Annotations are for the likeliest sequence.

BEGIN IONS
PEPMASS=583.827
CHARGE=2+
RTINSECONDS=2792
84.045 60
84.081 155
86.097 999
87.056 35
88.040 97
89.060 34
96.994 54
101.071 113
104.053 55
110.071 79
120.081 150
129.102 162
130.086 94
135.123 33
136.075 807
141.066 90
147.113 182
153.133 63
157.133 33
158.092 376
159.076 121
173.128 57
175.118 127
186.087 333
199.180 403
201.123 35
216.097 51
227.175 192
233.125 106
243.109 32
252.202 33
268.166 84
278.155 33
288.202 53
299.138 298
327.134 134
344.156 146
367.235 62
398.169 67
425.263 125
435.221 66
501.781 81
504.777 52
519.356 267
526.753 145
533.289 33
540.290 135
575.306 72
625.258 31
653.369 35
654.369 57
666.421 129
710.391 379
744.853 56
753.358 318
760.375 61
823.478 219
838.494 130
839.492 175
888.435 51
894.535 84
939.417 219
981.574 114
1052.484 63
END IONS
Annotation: 153.133 -> y1, 252.202 -> y2, 519.356 -> y5, 666.421 -> y6, 894.535 -> y8, 981.574 -> y9, 186.087 -> b2, 135.123 -> y1-H2O, 87.056 -> a1, 158.092 -> a2, 575.306 -> parent-NH3 2+, 268.166 -> int PAV, 367.235 -> int PAVV, 86.097 -> imm. L/I, 88.040 -> imm. D, 120.081 -> imm. F
Best hit: NASDLFPAVVK(+6.02), 60%

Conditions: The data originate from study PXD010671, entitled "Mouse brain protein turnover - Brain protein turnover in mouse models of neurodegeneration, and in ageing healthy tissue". This sample is of Mus musculus origin. Sample conditions: medium: heavy lysine (13C6-lysine) diet. Digestion enzyme: trypsin. The peptide ions were fragmented by HCD; the mass spectrometer was Q Exactive.